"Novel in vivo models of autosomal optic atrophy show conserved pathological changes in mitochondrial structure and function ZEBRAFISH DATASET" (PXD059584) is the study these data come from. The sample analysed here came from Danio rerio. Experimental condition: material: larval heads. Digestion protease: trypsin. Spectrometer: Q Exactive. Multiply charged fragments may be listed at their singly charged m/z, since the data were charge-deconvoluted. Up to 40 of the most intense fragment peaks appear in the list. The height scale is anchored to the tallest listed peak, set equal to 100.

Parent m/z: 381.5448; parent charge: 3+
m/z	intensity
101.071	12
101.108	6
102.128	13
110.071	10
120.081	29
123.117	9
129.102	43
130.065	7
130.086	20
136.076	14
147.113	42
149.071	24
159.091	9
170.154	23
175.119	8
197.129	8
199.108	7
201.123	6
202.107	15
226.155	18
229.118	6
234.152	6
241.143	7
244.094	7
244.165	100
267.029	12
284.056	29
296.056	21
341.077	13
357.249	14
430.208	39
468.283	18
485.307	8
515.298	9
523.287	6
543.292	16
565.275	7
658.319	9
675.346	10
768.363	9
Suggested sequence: KWDLDQLPK
How sure: very high, 99%
PTMs: none; Theoretical neutral mass: 1141.6132 Da; Matched intensity: 58%; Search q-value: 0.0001; Protein match: RNA helicase (ddx17, F1QBS1); Protein positions: 46-54; Taxon: Danio rerio; Neutral mass: 1141.613 Da
Explained peaks: immonium Q (101.071), a(1) (101.108), y(1)-H2O (129.102), y(1)-NH3 (130.086), y(1) (147.113), immonium W (159.091), internal DL-CO (201.123), y(2)-H2O (226.155), internal DL (229.118), internal DQ (244.094), y(2) (244.165), y(3) (357.249), b(3) (430.208), y(4)-NH3 (468.283), y(4) (485.307), a(4) (515.298), b(4) (543.292), b(5) (658.319), b(6)-H2O (768.363)